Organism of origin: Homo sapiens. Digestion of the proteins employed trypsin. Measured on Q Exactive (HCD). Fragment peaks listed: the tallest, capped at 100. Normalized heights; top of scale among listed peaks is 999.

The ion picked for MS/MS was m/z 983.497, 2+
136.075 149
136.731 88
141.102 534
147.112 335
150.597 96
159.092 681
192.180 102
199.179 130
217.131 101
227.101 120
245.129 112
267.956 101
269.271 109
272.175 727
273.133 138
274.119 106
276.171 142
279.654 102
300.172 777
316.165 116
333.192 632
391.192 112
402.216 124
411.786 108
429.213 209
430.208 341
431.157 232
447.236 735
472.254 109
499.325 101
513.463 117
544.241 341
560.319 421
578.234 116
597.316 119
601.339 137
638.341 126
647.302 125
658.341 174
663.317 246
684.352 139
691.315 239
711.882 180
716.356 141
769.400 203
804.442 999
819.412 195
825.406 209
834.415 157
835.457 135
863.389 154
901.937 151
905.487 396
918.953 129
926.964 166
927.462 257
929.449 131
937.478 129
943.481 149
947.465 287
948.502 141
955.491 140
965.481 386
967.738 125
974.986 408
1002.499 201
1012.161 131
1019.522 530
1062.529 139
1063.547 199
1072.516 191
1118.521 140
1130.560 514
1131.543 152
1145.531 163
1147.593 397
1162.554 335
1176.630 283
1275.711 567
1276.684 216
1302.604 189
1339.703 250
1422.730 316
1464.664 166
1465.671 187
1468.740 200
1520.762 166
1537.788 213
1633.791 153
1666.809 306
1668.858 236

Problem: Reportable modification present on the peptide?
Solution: No, there is none to report.

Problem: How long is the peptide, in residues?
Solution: Residue count: 15.

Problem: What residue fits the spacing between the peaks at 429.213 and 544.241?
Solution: Taking the difference yields 115.028, in agreement with aspartate (D), residue mass 115.027.

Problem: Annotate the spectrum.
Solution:
- 147.112: y1 +K
- 333.192: y2 +W
- 447.236: y3 +N
- 560.319: y4 +L
- 804.442: y6 +PF
- 905.487: y7 +T
- 1019.522: y8 +N
- 1147.593: y9 +Q
- 638.341: y10^2 +K
- 711.882: y11^2 +F
- 1537.788: y12 +D
- 769.400: y12^2
- 1666.809: y13 +E
- 926.964: y14^2 +W
- 300.172: b2 +LW
- 429.213: b3 +E
- 544.241: b4 +D
- 691.315: b5 +F
- 819.412: b6 +K
- 947.465: b7 +Q
- 1162.554: b9 +NT
- 1633.791: b13
- 316.165: y2-17
- 430.208: y3-17
- 1002.499: y8-17
- 1130.560: y9-17
- 1520.762: y12-17
- 825.406: y13-17^2
- 929.449: b7-18
- 1145.531: b9-17
- 901.937: b14-17^2
- 272.175: a2
- 663.317: a5
- 974.986: parent-17^2
- 245.129: PF internal
- 276.171: FK internal
- 431.157: WED internal
- 472.254: KQNT internal
- 159.092: W immonium
- 927.462: y14^2 isotope

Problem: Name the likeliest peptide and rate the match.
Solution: LWEDFKQNTPFLNWK
How sure: firm
Likely interfering peptide: GLKSLEYLDLSFNQIAR, charge 2, m/z 984.03; its peaks: b5 499.325, y5 601.339, y11 1339.703, y12 1468.740, y14 1668.858